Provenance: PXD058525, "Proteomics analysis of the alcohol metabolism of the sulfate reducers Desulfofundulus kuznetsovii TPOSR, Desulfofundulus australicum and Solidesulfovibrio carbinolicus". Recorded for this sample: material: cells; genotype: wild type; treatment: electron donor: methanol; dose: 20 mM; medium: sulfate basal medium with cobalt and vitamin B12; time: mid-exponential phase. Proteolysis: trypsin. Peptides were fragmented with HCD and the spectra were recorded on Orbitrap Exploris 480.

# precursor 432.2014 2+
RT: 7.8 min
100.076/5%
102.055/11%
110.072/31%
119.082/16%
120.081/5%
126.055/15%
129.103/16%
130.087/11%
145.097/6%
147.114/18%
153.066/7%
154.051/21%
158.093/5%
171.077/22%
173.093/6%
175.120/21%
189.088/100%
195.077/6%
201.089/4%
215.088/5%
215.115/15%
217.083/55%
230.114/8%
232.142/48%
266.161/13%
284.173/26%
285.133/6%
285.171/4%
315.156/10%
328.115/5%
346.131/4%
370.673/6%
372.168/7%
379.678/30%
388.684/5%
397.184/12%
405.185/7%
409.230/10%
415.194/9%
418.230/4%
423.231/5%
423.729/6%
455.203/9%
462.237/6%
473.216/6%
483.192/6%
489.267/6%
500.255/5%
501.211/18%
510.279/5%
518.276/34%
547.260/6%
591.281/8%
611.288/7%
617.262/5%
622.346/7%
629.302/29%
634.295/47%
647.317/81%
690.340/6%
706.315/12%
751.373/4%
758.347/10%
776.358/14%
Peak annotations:
- 147.114: y1
- 284.173: y2
- 518.276: y4
- 647.317: y5
- 776.358: y6
- 388.684: y6^2
- 217.083: b2
- 129.103: y1-H2O
- 130.087: y1-NH3
- 266.161: y2-H2O
- 629.302: y5-H2O
- 315.156: y5-H2O^2
- 758.347: y6-H2O
- 379.678: y6-H2O^2
- 328.115: b3-H2O
- 189.088: a2
- 372.168: internal SFH
- 501.211: internal ESFH
- 102.055: Imm-E
- 110.072: Imm-H
- 120.081: Imm-F
Best hit: SEESFHK [0.99]
Chemical formula: C37H54N10O14
Mass error: +7.1 ppm
Matched intensity: 55%
Bond coverage: 5 of 6
From protein: DUF47 domain-containing protein (C3Y92_16160, A0A4P6HR40)
Residues: 138-144
Order not shown by the fragments: S4-F5